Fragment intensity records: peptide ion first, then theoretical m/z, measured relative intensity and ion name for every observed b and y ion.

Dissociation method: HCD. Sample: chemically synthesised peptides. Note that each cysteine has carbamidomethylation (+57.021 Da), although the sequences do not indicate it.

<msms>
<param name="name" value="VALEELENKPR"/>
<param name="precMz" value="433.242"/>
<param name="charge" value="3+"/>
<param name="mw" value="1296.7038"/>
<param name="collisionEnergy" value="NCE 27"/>
<mz_array>564.306 599.825 507.764 171.113 885.479 643.352 443.243 272.172 756.436 514.310 1014.521 378.722 400.267 175.119 257.658 284.197 322.180</mz_array>
<intensity_array>100 82 46 32 27 27 25 25 21 19 17 8 7 4 2 2 1</intensity_array>
<annotation>"y9 2+" "y10 2+" "y8 2+" "b2" "y7" "y5" "y7 2+" "y2" "y6" "y4" "y8" "y6 2+" "y3" "y1" "y4 2+" "b3" "y5 2+"</annotation>
</msms>

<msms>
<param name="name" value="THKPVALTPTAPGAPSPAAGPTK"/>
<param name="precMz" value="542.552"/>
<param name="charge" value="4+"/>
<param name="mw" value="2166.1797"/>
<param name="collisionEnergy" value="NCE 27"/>
<mz_array>413.227 641.362 321.184 825.446 559.322 636.359 671.878 525.783 728.394 424.753 848.499 473.272 473.279 239.114 402.235 523.803 544.309 660.351 1117.636 747.451 367.209 424.575 374.229 953.505 448.254 345.213 1050.558 448.745 147.113 634.367 763.920 563.330 607.848 561.301 364.701 405.568 1033.573 480.605 710.875 896.484 173.110 317.687 248.160 373.217</mz_array>
<intensity_array>100 91 54 53 51 47 46 22 21 17 14 13 13 11 11 10 10 9 8 7 7 6 5 4 4 4 4 3 3 3 3 3 3 2 2 2 2 1 1 1 1 1 1 1</intensity_array>
<annotation>"y9 2+" "y7" "y7 2+" "y9" "b11 2+" "b13 2+" "b14 2+" "y12 2+" "y8" "b8 2+" "b8" "y5" "b9 2+" "b2" "y4" "b10 2+" "y6" "y15 2+" "b11" "b7" "b3" "b13 3+" "b7 2+" "y11" "b14 3+" "y3" "y12" "y10 2+" "y1" "b6" "b16 2+" "b5" "b12 2+" "y13 2+" "y8 2+" "b12 3+" "y22 2+" "b15 3+" "y16 2+" "y10" "y3 2+" "b6 2+" "y2" "b11 3+"</annotation>
</msms>

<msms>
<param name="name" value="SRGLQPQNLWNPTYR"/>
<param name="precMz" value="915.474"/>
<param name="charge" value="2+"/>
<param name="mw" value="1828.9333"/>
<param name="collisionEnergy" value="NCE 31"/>
<mz_array>1288.643 175.119 1294.665 536.283 542.305 1180.622 836.405 650.326 244.140 881.459 994.543 338.182 414.246 1586.807 1063.532 1655.829 949.489 497.775 1416.702 1492.766 767.416 441.233 644.825 1191.591 647.836 696.363</mz_array>
<intensity_array>100 75 60 57 50 31 27 24 22 20 20 17 16 16 16 13 11 9 9 8 8 6 6 6 6 5</intensity_array>
<annotation>"y10" "y1" "b11" "y4" "b5" "b10" "y6" "y5" "b2" "b8" "b9" "y2" "b4" "y13" "y8" "b14" "y7" "b9 2+" "y11" "b13" "b7" "b8 2+" "y10 2+" "y9" "b11 2+" "b12 2+"</annotation>
</msms>

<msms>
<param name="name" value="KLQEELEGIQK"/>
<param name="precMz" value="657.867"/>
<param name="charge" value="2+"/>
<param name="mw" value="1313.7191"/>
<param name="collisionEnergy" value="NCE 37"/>
<mz_array>445.277 275.171 927.478 147.113 574.320 242.186 687.404 945.489 370.245 1073.547 628.330 741.414 816.446 1040.562 1186.631 388.255 870.457 499.287 1168.621 435.732 314.669 537.277</mz_array>
<intensity_array>100 74 65 62 44 32 30 28 27 27 27 24 22 22 21 17 13 11 4 2 1 1</intensity_array>
<annotation>"y4" "y2" "b8" "y1" "y5" "b2" "y6" "y8" "b3" "y9" "b5" "b6" "y7" "b9" "y10" "y3" "b7" "b4" "b10" "b7 2+" "b5 2+" "y9 2+"</annotation>
</msms>

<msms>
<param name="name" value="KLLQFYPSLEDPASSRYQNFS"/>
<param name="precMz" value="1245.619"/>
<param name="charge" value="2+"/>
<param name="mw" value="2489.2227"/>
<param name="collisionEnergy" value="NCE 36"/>
<mz_array>1156.538 793.461 630.397 355.270 483.329 1271.565 242.186 1334.699 988.448 901.416 849.392 1400.608 814.384 890.513 1059.485 1697.777 1090.630 1119.563 930.924 977.545 1219.672 1600.724 1193.097 495.220 253.118</mz_array>
<intensity_array>100 33 14 13 7 7 6 6 4 4 4 4 3 2 2 2 2 2 1 1 1 1 1 1 1</intensity_array>
<annotation>"y10" "b6" "b5" "b3" "b4" "y11" "b2" "b11" "y8" "y7" "y15 2+" "y12" "y6" "b7" "y9" "y15" "b9" "b19 2+" "y16 2+" "b8" "b10" "y14" "b20 2+" "y4" "y2"</annotation>
</msms>

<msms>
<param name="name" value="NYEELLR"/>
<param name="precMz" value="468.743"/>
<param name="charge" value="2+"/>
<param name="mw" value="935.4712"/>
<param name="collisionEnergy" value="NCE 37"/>
<mz_array>659.372 530.330 175.119 401.287 288.203 822.436 278.114 407.156</mz_array>
<intensity_array>100 83 55 40 25 14 6 4</intensity_array>
<annotation>"y5" "y4" "y1" "y3" "y2" "y6" "b2" "b3"</annotation>
</msms>

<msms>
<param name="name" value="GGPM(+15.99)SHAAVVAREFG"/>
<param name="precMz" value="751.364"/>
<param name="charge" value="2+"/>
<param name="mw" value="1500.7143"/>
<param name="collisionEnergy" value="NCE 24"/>
<mz_array>694.343 713.848 919.500 848.462 678.357 579.289 654.266 1056.558 824.372 777.425 640.314 1143.591 923.440 725.304 583.229 722.854 446.170 359.138 508.251 994.477 575.793</mz_array>
<intensity_array>100 76 73 64 47 42 40 40 36 31 30 28 26 25 24 18 15 15 15 14 14</intensity_array>
<annotation>"y13 2+" "b14 2+" "y9" "y8" "y6" "y5" "b7" "y10" "b9" "y7" "b13 2+" "y11" "b10" "b8" "b6" "y14 2+" "b5" "b4" "y4" "b11" "b12 2+"</annotation>
</msms>

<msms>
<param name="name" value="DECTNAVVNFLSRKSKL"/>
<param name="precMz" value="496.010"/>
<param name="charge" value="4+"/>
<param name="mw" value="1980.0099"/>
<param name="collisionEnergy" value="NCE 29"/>
<mz_array>596.364 546.830 691.235 645.898 132.102 489.808 681.417 579.654 245.077 620.198 738.438 405.107 831.541 397.912 260.197 718.457 416.274 978.609 790.304 211.147 788.962 364.889 347.229 506.155 359.732 159.113</mz_array>
<intensity_array>100 44 23 23 19 12 10 10 8 7 6 5 4 4 4 3 3 2 2 2 2 1 1 1 1 1</intensity_array>
<annotation>"y10 2+" "y9 2+" "b6" "y11 2+" "y1" "y8 2+" "y12 2+" "y15 3+" "b2" "b5" "y13 2+" "b3" "y7" "y10 3+" "y2" "y6" "y7 2+" "y8" "b7" "y5 3+" "y14 2+" "y9 3+" "y3" "b4" "y6 2+" "y4 3+"</annotation>
</msms>

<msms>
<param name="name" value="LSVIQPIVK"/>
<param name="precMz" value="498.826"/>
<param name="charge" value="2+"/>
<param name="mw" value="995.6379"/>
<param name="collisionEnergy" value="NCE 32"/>
<mz_array>456.318 883.561 697.461 796.529 201.123 147.113 584.377 246.181 349.234 300.192 541.334</mz_array>
<intensity_array>100 72 69 60 55 45 29 17 14 13 12</intensity_array>
<annotation>"y4" "y8" "y6" "y7" "b2" "y1" "y5" "y2" "y6 2+" "b3" "b5"</annotation>
</msms>

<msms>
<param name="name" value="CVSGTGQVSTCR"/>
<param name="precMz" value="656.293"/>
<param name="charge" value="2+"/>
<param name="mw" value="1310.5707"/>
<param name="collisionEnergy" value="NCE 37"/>
<mz_array>1052.479 807.378 965.447 523.229 260.106 622.298 908.425 175.119 347.138 750.356 436.197 335.150 1151.547 789.356 505.208</mz_array>
<intensity_array>100 27 26 24 21 15 11 10 8 7 6 4 3 2 1</intensity_array>
<annotation>"y10" "y7" "y9" "y4" "b2" "y5" "y8" "y1" "b3" "y6" "y3" "y2" "y11" "b8" "b5"</annotation>
</msms>

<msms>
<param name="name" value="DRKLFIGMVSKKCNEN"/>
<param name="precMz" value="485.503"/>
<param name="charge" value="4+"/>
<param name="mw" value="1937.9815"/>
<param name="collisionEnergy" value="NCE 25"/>
<mz_array>583.768 602.983 133.061 640.310 387.237 330.695 513.314 400.230 713.844 660.383 559.969 530.802 555.258 489.737 574.318 476.232 415.748 664.272 556.625 468.611 257.161 440.203 521.955 879.399 513.927</mz_array>
<intensity_array>100 54 50 38 34 20 12 12 10 10 10 10 9 9 7 7 7 5 5 5 5 5 5 3 3</intensity_array>
<annotation>"y10 2+" "b15 3+" "y1" "y11 2+" "b6 2+" "b5 2+" "b4" "b3" "y12 2+" "b5" "b14 3+" "b9 2+" "y9 2+" "y8 2+" "b10 2+" "y12 3+" "b7 2+" "y5" "y14 3+" "b12 3+" "b4 2+" "y7 2+" "b13 3+" "y7" "y13 3+"</annotation>
</msms>